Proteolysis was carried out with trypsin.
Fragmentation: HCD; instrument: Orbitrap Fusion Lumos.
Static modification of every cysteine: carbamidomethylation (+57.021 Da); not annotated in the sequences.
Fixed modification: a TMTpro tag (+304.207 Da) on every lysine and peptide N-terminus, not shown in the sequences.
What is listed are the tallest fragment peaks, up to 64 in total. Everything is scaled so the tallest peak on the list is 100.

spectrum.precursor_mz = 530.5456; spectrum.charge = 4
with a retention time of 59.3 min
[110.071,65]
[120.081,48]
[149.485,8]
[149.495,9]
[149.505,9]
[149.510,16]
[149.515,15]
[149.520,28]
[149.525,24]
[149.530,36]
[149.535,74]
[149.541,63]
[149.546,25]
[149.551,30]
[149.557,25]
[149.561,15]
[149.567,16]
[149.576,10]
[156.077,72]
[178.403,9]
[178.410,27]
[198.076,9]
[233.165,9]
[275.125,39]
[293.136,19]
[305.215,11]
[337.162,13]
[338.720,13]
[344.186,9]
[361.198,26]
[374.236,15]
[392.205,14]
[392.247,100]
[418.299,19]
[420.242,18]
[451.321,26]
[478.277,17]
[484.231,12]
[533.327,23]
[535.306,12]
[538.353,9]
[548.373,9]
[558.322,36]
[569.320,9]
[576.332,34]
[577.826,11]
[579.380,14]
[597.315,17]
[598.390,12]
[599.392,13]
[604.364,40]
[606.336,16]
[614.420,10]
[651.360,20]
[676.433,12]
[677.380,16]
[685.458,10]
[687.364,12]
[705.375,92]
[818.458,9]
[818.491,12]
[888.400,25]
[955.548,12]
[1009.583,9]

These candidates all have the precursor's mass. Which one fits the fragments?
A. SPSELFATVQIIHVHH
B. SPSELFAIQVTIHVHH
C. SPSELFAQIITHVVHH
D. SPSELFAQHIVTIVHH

The answer is D.

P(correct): 99%
Peak annotations: 392.247 b1 | 705.375 b4 | 156.077 y1 | 110.071 H immonium | 120.081 F immonium | 275.125 y2-H2O | 558.322 b3-H2O | 576.332 b3 | 651.360 y11 2+ | 293.136 y2 | 478.277 y8 2+ | 677.380 a4 | 606.336 y5 | 392.205 y3 | 337.162 internal AQH | 818.491 y7 | 484.231 internal FAQH | 955.548 y8 | 687.364 b4-H2O | 305.215 whole tag | 577.826 y10 2+ | 818.458 b5